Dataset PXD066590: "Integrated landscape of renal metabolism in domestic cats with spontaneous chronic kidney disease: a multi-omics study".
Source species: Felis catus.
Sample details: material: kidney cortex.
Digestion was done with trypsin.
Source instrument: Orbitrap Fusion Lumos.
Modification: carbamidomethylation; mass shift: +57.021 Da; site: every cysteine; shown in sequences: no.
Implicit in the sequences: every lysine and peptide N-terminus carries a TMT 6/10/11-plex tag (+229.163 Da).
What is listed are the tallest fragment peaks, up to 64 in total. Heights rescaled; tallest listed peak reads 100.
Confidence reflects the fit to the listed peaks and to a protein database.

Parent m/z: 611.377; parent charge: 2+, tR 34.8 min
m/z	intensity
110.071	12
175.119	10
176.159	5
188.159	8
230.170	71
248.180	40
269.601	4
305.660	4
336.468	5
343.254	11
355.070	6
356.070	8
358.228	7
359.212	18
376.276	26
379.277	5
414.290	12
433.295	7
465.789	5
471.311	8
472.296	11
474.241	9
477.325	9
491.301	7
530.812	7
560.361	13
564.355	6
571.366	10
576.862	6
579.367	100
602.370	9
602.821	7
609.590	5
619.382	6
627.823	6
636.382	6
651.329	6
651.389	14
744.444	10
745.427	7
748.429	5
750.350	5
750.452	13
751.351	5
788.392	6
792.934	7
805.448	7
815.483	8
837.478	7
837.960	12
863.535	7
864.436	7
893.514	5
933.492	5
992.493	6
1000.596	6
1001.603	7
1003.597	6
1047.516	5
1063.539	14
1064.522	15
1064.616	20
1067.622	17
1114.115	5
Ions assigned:
y1 +K 376.276
y2 +T 477.325
y3 +S 564.355
y4 +S 651.389
y5 +V 750.452
y6 +I 863.535
b1 +E 359.212
b2 +I 472.296
b3 +V 571.366
b5 +SS 745.427
precursor-18^2 602.370
whole tag 230.170
Matches:
- EIVSSTK (confidence 99%)
Mods: only the fixed ones; Formula: C48[13C]8H98N10[15N]2O17; Intensity explained: 28%; Source protein: Early endosome antigen 1 (EEA1, A0ABI7XHW7); Location: 786-792; Species: Felis catus; Residues whose order the peaks leave open: none